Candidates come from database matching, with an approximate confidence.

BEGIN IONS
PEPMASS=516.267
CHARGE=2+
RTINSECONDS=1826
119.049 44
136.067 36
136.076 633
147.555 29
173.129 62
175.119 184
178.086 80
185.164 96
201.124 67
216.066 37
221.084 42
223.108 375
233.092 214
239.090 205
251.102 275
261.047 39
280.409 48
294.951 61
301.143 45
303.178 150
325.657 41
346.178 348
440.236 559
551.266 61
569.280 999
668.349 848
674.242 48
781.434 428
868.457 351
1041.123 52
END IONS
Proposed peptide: YSLVEHQR
Probability correct: 0.99
Modifications: none
Formula: C45H70N14O14
Theoretical neutral mass: 1030.5196 Da
Intensity explained: 86%
Organism: Homo sapiens
Order not shown by the fragments: none
Ions assigned: Y immonium at 136.076; internal SL-CO at 173.129; y1 at 175.119; internal SL at 201.124; a2 at 223.108; b2-H2O at 233.092; b2 at 251.102; y2 at 303.178; b3-H2O at 346.178; y3 at 440.236; y4-H2O at 551.266; y4 at 569.280; y5 at 668.349; y6 at 781.434; y7 at 868.457

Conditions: The sample under study is from Homo sapiens. Cleavage enzyme: trypsin. The spectra were recorded with HCD fragmentation.